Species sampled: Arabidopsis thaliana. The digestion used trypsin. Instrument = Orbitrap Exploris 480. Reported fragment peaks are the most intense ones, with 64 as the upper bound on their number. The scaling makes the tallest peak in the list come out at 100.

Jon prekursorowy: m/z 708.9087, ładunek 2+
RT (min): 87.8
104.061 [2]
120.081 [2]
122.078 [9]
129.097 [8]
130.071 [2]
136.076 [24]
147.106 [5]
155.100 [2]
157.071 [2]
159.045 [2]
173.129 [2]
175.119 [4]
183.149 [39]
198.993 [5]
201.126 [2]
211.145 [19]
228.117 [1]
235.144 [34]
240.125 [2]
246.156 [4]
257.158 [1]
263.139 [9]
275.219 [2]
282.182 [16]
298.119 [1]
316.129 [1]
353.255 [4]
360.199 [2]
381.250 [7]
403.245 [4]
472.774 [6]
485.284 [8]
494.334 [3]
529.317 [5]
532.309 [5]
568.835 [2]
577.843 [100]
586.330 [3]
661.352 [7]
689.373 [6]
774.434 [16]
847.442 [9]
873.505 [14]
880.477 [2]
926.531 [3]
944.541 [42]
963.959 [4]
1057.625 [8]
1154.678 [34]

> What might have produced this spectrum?
YVPIAVLEEQKK
Match probability: 99%

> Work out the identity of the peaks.
577.84	y10++
944.54	y8+
183.15	int(PI-CO)
235.14	a2+
1154.68	y10+
136.08	immonium Y
211.15	int(PI)
282.18	int(PIA)
774.43	y6+
873.51	y7+
263.14	b2+
1057.63	y9+
381.25	int(VPIA)
661.35	y5+
472.77	y8++
529.32	y9++
532.31	y4+
926.53	y8-H2O+
494.33	int(PIAVL)
568.84	y10-H2O++